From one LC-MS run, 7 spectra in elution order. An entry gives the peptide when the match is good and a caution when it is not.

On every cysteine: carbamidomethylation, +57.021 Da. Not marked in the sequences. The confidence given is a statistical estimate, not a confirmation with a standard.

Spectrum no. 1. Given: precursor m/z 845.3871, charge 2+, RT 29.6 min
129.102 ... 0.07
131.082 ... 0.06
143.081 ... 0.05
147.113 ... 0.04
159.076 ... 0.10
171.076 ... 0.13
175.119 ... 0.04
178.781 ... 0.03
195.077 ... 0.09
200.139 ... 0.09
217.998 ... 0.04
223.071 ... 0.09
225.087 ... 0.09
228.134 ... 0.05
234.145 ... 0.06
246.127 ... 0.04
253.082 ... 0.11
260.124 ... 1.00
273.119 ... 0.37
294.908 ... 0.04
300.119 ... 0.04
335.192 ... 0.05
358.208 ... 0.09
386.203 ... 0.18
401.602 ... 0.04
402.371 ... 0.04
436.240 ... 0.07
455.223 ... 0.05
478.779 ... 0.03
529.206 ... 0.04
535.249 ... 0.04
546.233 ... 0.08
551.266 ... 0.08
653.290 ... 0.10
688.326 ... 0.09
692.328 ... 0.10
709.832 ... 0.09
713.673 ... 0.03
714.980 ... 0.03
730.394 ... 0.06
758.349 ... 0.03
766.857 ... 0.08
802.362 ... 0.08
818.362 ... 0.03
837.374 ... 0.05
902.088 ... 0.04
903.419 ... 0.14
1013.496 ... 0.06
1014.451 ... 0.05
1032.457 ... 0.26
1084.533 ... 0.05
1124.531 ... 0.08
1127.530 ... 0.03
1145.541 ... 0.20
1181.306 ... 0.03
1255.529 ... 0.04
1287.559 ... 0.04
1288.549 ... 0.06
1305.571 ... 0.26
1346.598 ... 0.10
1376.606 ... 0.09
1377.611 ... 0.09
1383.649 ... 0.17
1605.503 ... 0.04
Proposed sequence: none found

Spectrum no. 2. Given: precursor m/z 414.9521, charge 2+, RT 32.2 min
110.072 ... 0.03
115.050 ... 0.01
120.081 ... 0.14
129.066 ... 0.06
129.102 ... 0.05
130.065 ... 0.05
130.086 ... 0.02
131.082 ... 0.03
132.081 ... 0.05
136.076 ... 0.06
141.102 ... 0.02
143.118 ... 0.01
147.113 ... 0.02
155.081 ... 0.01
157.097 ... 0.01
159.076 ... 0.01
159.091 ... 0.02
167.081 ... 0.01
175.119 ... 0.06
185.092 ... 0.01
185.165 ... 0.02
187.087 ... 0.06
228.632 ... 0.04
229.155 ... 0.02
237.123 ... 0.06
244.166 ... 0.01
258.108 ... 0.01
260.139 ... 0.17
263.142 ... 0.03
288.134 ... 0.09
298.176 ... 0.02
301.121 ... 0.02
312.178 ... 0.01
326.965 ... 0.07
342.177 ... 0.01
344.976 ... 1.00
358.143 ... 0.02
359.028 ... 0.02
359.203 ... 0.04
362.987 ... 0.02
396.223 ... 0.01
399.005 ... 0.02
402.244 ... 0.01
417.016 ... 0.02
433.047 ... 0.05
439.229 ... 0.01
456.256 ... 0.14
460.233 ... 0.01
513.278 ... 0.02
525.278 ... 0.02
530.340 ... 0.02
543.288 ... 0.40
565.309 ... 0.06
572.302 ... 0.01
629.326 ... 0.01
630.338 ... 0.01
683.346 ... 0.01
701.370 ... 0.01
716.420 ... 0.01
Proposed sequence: no peptide assigned

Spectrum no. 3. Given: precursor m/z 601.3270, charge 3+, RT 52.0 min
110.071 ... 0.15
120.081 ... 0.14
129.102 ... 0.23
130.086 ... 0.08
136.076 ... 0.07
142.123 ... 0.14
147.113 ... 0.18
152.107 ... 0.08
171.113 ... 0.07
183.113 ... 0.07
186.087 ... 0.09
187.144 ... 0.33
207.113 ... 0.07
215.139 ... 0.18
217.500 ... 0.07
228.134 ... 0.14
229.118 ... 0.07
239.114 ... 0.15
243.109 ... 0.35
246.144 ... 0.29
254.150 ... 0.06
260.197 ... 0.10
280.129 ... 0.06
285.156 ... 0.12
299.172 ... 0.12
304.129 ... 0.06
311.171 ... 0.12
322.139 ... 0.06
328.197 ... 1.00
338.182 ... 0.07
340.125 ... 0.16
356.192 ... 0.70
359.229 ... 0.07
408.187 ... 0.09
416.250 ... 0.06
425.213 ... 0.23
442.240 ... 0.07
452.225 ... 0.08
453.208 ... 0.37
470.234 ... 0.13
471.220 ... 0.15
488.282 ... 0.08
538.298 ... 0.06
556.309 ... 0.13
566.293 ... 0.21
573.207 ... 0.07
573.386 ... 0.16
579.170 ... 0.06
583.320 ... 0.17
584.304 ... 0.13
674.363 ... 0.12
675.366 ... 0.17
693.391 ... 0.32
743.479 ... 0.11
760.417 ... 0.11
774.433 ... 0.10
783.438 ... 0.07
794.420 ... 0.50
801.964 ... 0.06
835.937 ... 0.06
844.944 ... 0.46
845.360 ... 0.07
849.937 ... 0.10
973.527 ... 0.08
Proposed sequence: LTSDERELDGK[+114.0429]ALLK (confidence 95%)
Modified residues: a diglycine remnant of ubiquitin on K11
Backbone bonds with an ion: 7 of 14
Peaks accounted for: y13++ (794.420); y14++ (844.944); y3++ (187.144); y11++ (693.391); y1-H2O (129.102); b2 (215.139); y1 (147.113); y6 (743.479); y2 (260.197); y1-NH3 (130.086); y14-H2O++ (835.937)

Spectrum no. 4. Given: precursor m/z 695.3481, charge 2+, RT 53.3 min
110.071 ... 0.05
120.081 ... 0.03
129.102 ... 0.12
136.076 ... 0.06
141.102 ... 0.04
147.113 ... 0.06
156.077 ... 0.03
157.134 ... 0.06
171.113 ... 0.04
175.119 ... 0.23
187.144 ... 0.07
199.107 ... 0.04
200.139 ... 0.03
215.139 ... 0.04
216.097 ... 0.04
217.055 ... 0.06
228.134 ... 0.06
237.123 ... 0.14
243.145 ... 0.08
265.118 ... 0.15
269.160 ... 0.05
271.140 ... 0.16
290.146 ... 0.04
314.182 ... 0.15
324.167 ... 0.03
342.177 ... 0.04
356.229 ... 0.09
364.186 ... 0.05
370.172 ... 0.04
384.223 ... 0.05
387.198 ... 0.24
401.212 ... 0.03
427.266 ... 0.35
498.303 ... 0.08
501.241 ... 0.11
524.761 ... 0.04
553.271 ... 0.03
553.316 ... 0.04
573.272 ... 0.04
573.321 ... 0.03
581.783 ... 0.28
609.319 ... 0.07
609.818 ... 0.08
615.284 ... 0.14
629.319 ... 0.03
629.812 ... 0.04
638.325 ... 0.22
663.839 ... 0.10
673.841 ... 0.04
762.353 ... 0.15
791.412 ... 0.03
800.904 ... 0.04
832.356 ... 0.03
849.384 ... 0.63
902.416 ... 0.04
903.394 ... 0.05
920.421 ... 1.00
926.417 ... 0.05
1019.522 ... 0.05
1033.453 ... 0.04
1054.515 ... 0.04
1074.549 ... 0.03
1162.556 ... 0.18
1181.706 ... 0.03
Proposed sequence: unknown

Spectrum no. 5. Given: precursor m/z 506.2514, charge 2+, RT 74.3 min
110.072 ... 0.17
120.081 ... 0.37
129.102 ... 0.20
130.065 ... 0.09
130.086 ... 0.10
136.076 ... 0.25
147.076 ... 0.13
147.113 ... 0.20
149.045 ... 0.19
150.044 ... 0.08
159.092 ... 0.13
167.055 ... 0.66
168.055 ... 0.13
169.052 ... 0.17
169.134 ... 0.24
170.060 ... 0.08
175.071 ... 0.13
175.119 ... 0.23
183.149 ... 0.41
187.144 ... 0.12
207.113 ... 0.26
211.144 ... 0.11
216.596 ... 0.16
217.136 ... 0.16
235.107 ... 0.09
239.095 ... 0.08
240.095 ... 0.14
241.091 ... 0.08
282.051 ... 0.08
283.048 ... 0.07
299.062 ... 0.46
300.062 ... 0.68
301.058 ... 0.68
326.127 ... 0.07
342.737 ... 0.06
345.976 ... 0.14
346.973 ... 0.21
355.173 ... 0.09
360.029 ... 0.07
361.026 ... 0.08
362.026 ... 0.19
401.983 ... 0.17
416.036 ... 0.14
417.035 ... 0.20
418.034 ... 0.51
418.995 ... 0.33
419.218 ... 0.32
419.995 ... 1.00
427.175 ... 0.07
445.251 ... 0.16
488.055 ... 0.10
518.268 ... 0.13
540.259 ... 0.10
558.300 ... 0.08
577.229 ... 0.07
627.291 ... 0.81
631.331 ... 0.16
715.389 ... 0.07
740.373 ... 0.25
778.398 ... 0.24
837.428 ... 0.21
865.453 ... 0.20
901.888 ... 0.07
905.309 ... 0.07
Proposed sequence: SSPLSSMFR (confidence 80%)
Peaks accounted for: y5 (627.291); imm F (120.081); y7++ (419.218); y6 (740.373); y1 (175.119); y7 (837.428); b2 (175.071); a2 (147.076); y4 (540.259)

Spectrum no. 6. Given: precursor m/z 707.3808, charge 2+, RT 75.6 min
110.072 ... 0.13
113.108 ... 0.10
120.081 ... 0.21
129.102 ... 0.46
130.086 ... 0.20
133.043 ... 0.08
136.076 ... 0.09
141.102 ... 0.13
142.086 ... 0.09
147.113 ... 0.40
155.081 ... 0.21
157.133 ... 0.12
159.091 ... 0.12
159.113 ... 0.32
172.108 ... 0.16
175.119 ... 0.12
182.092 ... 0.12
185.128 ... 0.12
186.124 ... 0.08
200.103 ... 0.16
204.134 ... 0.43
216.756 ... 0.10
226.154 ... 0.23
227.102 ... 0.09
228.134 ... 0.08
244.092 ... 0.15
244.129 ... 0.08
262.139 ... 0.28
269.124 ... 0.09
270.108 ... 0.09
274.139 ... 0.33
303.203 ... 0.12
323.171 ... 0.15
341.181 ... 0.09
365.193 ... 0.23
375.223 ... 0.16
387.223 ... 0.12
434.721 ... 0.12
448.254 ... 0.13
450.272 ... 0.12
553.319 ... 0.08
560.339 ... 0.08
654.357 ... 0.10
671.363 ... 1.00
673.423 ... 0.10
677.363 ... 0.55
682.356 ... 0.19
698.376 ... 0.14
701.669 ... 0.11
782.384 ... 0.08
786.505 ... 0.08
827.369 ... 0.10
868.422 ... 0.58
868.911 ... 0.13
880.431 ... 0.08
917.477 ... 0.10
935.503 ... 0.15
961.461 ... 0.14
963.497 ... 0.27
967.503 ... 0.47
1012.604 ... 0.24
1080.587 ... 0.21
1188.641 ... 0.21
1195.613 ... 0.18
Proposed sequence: QDASPEILATLQK (confidence 75%)
Peaks accounted for: y1-H2O (129.102); y1 (147.113); y9 (1012.604); y1-NH3 (130.086); b2 (244.092); prec-H2O++ (698.376); y6 (673.423); y7 (786.505); y5 (560.339)
Apparently also in the isolation window: QASVGDCNTPKPGLMDFVGK (3+, m/z 707.68): b2 (200.103); y2 (204.134); y3 (303.203); y4 (450.272); y9 (963.497); y11 (1188.641)

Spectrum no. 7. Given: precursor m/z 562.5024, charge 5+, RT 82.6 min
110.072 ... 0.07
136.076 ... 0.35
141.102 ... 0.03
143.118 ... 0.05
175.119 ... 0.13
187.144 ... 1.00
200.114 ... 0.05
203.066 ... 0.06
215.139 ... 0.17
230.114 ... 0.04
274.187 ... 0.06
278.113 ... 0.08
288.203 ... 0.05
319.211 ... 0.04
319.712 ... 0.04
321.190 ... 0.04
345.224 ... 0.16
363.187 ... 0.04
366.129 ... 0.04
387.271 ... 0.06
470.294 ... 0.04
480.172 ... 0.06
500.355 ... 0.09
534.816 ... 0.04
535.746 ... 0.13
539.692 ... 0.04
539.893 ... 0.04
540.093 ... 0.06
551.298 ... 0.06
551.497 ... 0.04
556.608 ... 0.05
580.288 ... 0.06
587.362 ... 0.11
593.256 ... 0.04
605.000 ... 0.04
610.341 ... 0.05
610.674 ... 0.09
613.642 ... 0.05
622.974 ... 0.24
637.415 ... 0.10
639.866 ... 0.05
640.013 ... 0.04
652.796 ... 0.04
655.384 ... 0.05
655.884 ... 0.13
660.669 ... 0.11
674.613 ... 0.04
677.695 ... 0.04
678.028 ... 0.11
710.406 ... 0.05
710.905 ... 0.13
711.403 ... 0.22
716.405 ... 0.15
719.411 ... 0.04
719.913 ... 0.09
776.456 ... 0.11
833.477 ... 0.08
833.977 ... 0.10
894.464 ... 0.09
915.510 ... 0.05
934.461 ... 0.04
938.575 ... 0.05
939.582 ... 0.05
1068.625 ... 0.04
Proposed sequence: unidentified

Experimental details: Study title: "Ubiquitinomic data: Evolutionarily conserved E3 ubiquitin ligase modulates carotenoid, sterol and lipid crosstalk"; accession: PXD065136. Species sampled: Phaffia rhodozyma. The study asks how the E3 ubiquitin ligase PTR1 regulates carotenoid, sterol and lipid metabolism in the astaxanthin-producing yeast Xanthophyllomyces dendrorhous. Ubiquitinated peptides from wild-type strain CBS 6938 cells were compared with those from a PTR1-disrupted mutant. The sample: strain: CBS 6938; genotype: wild type; material: cells; time: 12 h culture; extract: K-ε-GG ubiquitin remnant peptide enrichment. The protease used was trypsin. MS/MS on Q Exactive HF-X, fragmentation by HCD.